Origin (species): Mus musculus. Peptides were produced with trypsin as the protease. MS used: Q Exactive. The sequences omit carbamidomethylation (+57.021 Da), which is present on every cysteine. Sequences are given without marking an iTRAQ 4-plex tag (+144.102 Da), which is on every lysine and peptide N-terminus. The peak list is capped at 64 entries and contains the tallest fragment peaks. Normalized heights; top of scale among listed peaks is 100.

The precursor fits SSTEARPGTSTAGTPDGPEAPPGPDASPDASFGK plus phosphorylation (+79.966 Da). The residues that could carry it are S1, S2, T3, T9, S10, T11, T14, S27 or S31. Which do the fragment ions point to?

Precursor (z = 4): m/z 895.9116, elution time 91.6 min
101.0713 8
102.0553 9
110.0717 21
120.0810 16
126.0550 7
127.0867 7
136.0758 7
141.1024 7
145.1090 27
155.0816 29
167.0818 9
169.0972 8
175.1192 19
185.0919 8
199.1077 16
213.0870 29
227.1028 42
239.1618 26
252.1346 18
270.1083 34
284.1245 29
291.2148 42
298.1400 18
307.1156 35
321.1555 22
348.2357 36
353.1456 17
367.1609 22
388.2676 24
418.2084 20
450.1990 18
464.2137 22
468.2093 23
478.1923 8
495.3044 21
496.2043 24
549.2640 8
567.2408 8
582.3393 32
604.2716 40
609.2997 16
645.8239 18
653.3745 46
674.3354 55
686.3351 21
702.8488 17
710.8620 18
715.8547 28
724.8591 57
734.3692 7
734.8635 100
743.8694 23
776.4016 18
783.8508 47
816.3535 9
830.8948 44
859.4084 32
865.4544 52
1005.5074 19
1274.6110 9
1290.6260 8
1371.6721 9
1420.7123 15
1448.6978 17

Answer: S27 (SSTEARPGTSTAGTPDGPEAPPGPDAS(ph)PDASFGK). There is a fit between y4+ at 582.3393, y5+ at 653.3745 and y7+ at 865.4544 and S27, and none between y4+ at 582.3393, y5+ at 653.3745 and y7+ at 865.4544 and S31. Agreement with b14++ at 724.8591, y14++ at 783.8508 and b16++ at 830.8948 is found for S27 but not for T14. When tested against b13++ at 674.3354, b14++ at 724.8591 and y14++ at 783.8508, the placement at S27 holds and the placement at T11 does not.

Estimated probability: 99%
Explained peaks: y14-H3PO4++ 734.8635; b14++ 724.8591; b13++ 674.3354; y7+ 865.4544; y14++ 783.8508; y5+ 653.3745; b16++ 830.8948; y1+ 291.2148; internal PE 227.1028; y2+ 348.2357; internal PDG 270.1083; y4+ 582.3393; b17++ 859.4084; internal PD 213.0870; internal PG 155.0816; internal GPE 284.1245; b14-H2O++ 715.8547; whole tag 145.1090; internal PDGPE 496.2043; internal PPGPD 464.2137; internal PDGP 367.1609; y3+ 495.3044; y13-H3PO4++ 686.3351; y9-H3PO4+ 1005.5074; b6+ 776.4016; b12++ 645.8239; internal PPG 252.1346; internal PEA 298.1400; b14+ 1448.6978; y11-H3PO4++ 609.2997; internal TP 199.1077; immonium F 120.0810; a14+ 1420.7123; immonium E 102.0553; y12-H3PO4+ 1274.6110; y13-H3PO4+ 1371.6721; internal PDGPEA 567.2408; b4+ 549.2640; internal PD-CO 185.0919; internal AP 169.0972; internal PG-CO 127.0867; internal AP-CO 141.1024